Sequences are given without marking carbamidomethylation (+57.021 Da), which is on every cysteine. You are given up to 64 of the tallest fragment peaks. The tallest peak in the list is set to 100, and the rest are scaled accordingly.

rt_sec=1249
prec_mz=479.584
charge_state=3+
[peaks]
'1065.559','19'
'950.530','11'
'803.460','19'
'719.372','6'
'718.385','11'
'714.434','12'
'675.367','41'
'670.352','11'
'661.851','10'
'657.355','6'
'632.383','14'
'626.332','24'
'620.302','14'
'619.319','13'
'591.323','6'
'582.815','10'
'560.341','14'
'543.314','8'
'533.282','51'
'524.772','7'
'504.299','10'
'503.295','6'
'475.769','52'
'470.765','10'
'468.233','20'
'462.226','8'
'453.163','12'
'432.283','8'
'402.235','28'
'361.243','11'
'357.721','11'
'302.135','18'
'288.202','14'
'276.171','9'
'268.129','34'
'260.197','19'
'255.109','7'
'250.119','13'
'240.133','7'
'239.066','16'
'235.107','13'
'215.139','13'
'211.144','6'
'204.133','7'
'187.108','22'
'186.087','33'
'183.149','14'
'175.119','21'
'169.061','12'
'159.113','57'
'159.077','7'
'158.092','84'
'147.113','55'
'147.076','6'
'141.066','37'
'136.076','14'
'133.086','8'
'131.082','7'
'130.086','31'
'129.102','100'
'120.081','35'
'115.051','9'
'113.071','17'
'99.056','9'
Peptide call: NASVDFKDQATLK
ID confidence: 0.99
PTMs: none
Formula: C62H101N17O22
Bonds covered: 12 of 12
Protein's organism: Myxococcus xanthus
Precursor neutral mass: 1435.730 Da
Residues the ladder does not order: none
Annotation: y1 at 147.113, y2 at 260.197, y3 at 361.243, y4 at 432.283, y5 at 560.341, y6 at 675.367, y7 at 803.460, y7^2+ at 402.235, y8 at 950.530, y8^2+ at 475.769, y9 at 1065.559, y9^2+ at 533.282, y10^2+ at 582.815, y11^2+ at 626.332, y12^2+ at 661.851, b2 at 186.087, y1-H2O at 129.102, y1-NH3 at 130.086, y5-NH3 at 543.314, y6-H2O at 657.355, y9-NH3^2+ at 524.772, b2-NH3 at 169.061, b3-H2O at 255.109, a2 at 158.092, AS-CO internal at 131.082, AS-H2O internal at 141.066, AS internal at 159.077, SV-CO internal at 159.113, SV internal at 187.108, TL internal at 215.139, FK internal at 276.171, SVD internal at 302.135, imm(F) at 120.081
Further peaks fit a co-eluting peptide: RFESVVVGTSEAR (3+), giving y1 at 175.119, b5 at 619.319, y6 at 620.302, b6 at 718.385, y7 at 719.372

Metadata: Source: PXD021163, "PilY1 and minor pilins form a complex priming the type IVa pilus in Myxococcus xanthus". The analysed material came from Myxococcus xanthus DK 1622. Sample details: strain: DK1622 derivative. The protease here was trypsin. The instrument was Q Exactive.